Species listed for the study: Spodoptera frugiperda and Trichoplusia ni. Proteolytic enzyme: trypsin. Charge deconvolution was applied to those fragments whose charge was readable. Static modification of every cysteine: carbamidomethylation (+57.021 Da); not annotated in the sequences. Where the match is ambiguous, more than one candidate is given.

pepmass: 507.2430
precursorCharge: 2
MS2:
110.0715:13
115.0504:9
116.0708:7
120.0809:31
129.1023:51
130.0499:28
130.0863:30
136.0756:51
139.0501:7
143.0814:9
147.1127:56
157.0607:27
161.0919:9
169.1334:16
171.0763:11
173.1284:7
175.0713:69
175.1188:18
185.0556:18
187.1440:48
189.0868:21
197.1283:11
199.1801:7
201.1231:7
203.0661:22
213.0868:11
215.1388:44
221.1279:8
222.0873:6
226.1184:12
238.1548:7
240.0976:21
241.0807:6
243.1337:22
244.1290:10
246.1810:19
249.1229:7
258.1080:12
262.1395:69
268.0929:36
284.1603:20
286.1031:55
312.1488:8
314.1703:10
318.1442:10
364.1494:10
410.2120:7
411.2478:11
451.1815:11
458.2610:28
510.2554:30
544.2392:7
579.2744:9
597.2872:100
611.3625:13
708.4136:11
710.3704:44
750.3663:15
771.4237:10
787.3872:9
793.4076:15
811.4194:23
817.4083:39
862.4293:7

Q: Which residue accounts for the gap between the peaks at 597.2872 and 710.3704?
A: The gap amounts to 113.0832; the matching residue is leucine or isoleucine (L/I) at residue mass 113.0841.

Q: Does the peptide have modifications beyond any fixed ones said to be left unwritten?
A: No reportable modification.

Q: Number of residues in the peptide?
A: 9 amino acid residues.

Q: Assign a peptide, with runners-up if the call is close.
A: DSTLSTFDK (confidence 99%)

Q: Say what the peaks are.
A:
120.0809,imm(F)
129.1023,y1-H2O
130.0863,y1-NH3
147.1127,y1
161.0919,internal ST-CO
171.0763,internal ST-H2O
173.1284,internal LS-CO
175.0713,a2
185.0556,b2-H2O
187.1440,internal TL-CO
189.0868,internal ST
197.1283,internal TL-H2O
201.1231,internal LS
203.0661,b2
215.1388,internal TL
221.1279,internal TF-CO
244.1290,y2-H2O
249.1229,internal TF
262.1395,y2
286.1031,b3-H2O
364.1494,internal TFD
451.1815,internal STFD
510.2554,y4
579.2744,y5-H2O
597.2872,y5
710.3704,y6
793.4076,y7-H2O
811.4194,y7

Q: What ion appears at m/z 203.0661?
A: Identity of m/z 203.0661: b2 - the first 2 residues (DS), charge 1+.

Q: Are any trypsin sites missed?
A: It has none.

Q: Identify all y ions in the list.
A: y1, y2, y4, y5, y6 and y7.

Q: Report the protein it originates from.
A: Ankyrin-3 isoform X1 (LOC118280717, A0A9R0DXM4, Spodoptera frugiperda), residues 2471 to 2479; number of other genes with the same peptide: 1.